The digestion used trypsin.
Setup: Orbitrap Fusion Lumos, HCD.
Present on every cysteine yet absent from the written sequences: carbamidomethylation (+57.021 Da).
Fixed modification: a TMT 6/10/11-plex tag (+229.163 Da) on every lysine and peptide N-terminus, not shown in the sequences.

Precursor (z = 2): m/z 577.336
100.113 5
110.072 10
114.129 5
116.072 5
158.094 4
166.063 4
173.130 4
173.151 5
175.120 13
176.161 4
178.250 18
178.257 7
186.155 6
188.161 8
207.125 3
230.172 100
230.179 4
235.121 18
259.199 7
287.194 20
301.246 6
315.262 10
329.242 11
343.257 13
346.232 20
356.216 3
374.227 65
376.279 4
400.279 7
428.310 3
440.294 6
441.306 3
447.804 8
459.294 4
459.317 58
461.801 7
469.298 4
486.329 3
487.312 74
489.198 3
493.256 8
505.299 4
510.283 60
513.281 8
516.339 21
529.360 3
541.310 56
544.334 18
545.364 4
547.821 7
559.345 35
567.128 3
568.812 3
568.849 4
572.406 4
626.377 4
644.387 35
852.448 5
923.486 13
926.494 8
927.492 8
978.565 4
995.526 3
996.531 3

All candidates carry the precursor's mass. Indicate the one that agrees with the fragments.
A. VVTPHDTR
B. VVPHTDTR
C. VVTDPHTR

C: VVTDPHTR.

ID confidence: strong, 95%
Assigned peaks:
230.172  cleaved tag
510.283  y4
644.387  b4
175.120  y1
329.242  b1
110.072  imm(H)
493.256  y4-NH3
301.246  a1
626.377  b4-H2O
158.094  y1-NH3
428.310  b2
529.360  b3